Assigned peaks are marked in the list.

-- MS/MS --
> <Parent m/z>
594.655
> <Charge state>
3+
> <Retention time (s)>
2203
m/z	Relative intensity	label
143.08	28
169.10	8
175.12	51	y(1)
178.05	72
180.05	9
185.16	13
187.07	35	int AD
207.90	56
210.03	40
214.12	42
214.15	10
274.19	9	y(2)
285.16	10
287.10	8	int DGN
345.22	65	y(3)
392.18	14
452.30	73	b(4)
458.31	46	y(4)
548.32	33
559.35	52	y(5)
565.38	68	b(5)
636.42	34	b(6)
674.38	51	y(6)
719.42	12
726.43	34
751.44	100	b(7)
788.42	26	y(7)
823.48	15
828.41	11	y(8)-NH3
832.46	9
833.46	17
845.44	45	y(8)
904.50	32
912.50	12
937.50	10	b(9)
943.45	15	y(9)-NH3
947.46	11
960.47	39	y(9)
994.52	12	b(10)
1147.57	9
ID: RPVVIADADGNDTIAVR (99%)
Mods: none; Formula: C75H128N24O26; Theoretical neutral mass: 1780.9432 Da; Matched intensity: 61%; Source protein: Dihydrolipoamide acetyltransferase component of pyruvate dehydrogenase complex (RAM_11045, A0A9R0NU52); Position in protein: 540-556; Species: Amycolatopsis mediterranei

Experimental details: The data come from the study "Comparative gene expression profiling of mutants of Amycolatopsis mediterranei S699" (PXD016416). Organism of origin: Amycolatopsis mediterranei S699. Conditions of this sample: material: cells. The peptides come from proteins digested with trypsin. Measurements were performed with Q Exactive as the instrument.